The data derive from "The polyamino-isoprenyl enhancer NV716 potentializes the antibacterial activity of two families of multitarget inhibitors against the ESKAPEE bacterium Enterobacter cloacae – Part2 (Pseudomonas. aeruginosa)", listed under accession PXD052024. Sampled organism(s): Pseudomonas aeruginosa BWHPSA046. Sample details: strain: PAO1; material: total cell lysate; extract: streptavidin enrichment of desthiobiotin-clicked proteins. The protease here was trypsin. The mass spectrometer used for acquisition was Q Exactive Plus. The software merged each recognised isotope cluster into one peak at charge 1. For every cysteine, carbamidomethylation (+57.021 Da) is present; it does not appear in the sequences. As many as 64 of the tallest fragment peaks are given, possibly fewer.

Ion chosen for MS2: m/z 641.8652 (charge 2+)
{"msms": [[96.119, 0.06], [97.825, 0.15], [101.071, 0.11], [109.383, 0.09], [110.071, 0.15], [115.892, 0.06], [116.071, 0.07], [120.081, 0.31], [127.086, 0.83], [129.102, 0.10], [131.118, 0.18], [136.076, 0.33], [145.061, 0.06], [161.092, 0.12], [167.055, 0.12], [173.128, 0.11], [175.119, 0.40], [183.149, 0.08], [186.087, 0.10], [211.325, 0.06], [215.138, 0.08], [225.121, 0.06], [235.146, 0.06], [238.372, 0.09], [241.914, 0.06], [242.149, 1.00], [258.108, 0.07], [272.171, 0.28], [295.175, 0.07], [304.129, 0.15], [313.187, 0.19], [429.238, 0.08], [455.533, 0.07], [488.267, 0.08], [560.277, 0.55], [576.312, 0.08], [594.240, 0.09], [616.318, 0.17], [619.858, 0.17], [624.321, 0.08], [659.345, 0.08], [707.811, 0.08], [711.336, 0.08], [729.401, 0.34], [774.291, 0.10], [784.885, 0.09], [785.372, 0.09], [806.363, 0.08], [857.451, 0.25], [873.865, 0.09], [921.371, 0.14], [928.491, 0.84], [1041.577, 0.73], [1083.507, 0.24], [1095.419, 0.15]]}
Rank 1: LQIAQLQQGQR, 99%
Calculated mass: 1281.7153 Da; Error: +0.4 ppm; Intensity explained: 41%; Source protein: Sensor protein kinase CarS (carS, Q9I0I2); Location: 188-198; Taxon: Pseudomonas aeruginosa; Neutral mass: 1281.716 Da
Assigned peaks: y_1 = 175.119, y_4 = 488.267, y_5 = 616.318, y_6 = 729.401, y_7 = 857.451, y_7++ = 429.238, y_8 = 928.491, y_9 = 1041.577, b_2 = 242.149, b_2-NH3 = 225.121, internal-QIA = 313.187, imm. Q = 101.071